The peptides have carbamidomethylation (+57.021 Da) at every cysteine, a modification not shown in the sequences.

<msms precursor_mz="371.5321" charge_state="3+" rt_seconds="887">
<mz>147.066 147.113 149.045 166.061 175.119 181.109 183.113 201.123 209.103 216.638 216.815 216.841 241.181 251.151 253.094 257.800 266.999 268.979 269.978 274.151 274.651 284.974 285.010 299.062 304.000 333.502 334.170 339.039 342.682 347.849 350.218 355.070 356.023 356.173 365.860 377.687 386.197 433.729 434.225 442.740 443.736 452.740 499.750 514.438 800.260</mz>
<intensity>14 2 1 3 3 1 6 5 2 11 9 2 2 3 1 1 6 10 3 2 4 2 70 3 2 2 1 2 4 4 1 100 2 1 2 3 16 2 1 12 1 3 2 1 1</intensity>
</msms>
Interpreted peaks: 175.119 is y1 | 216.638 is y3 2+ | 274.151 is y4 2+ | 342.682 is y5 2+ | 386.197 is y6 2+ | 257.800 is y6 3+ | 442.740 is y7 2+ | 334.170 is y5-NH3 2+ | 377.687 is y6-NH3 2+ | 433.729 is y7-H2O 2+ | 434.225 is y7-NH3 2+ | 201.123 is a2 | 365.860 is precursor-NH3 3+
Proposed peptide: EVISHDTRR
Estimated confidence: confident
Lower-ranked matches: none in contention
Formula: C45H77N17O16 | Theoretical neutral mass: 1111.5734 Da | Precursor mass error: +0.9 ppm | Matched intensity: 19% | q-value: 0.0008 | Residues the ladder does not order: E1-V2, T7-R8

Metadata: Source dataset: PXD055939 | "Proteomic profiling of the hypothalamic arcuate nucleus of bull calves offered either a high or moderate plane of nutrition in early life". The sample was prepared from Bos taurus. Sample details: material: hypothalamic arcuate nucleus. Protease: trypsin. The mass spectrometer used was Q Exactive HF, with HCD as the fragmentation method.